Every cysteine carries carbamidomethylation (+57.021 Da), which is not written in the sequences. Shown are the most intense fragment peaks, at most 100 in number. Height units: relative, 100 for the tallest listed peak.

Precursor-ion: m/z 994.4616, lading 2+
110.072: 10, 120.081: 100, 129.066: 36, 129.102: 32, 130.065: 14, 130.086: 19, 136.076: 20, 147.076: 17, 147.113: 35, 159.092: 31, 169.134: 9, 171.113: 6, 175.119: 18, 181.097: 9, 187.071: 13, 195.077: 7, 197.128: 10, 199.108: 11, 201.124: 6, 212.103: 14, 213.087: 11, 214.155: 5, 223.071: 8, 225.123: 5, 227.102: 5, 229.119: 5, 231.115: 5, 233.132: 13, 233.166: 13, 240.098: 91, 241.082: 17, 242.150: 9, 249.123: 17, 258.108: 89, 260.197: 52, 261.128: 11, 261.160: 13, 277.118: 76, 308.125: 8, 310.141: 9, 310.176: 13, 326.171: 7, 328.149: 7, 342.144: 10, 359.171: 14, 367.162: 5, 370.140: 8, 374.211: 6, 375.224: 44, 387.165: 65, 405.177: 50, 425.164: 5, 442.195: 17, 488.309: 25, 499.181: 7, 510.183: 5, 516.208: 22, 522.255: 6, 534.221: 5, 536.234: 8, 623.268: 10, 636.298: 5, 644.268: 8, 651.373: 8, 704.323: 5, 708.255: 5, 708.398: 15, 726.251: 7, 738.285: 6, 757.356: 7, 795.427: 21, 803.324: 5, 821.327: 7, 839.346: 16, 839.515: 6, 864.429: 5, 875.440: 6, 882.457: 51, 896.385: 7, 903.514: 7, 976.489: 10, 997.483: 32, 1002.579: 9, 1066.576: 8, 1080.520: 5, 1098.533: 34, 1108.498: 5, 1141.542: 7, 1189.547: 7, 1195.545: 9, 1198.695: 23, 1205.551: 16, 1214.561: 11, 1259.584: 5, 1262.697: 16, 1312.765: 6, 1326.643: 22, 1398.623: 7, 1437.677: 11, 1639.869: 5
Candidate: EQFEQLDTN[Deamidated]SSGYIDLK (near certain, 99%)
Mods: deamidation on N9; Molecular formula: C86H130N20O34; Matched intensity: 61%; Cleavages seen: 14 of 16; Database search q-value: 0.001; Taxon: Spodoptera frugiperda; Measured neutral mass: 1986.909 Da; Order not fixed by the main ion series: E1-Q2, L6-D7
Ions assigned: 147.11 [y1] | 260.20 [y2] | 375.22 [y3] | 488.31 [y4] | 651.37 [y5] | 708.40 [y6] | 795.43 [y7] | 882.46 [y8] | 997.48 [y9] | 1098.53 [y10] | 1326.64 [y12] | 258.11 [b2] | 405.18 [b3] | 534.22 [b4] | 129.10 [y1-H2O] | 130.09 [y1-NH3] | 1080.52 [y10-H2O] | 1195.55 [y11-H2O] | 1437.68 [y13-NH3] | 240.10 [b2-H2O] | 241.08 [b2-NH3] | 387.17 [b3-H2O] | 516.21 [b4-H2O] | 644.27 [b5-H2O] | 757.36 [b6-H2O] | 201.12 [internal-LD-CO] | 214.16 [internal-QL-CO] | 229.12 [internal-LD] | 242.15 [internal-QL] | 249.12 [internal-FE-CO] | 277.12 [internal-FE] | 308.13 [internal-SGY] | 120.08 [immonium F] | 136.08 [immonium Y]

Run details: Species listed for the study: Spodoptera frugiperda and Trichoplusia ni. Sample details: strain: Sf21; material: cells; extract: tryptic peptides, high pH reversed-phase prefractionated; method: MaxQuant Andromeda peak list, HCD FTMS. Proteolysis was carried out with trypsin. Fragment peaks have been charge-reduced to 1+ wherever their charge could be determined.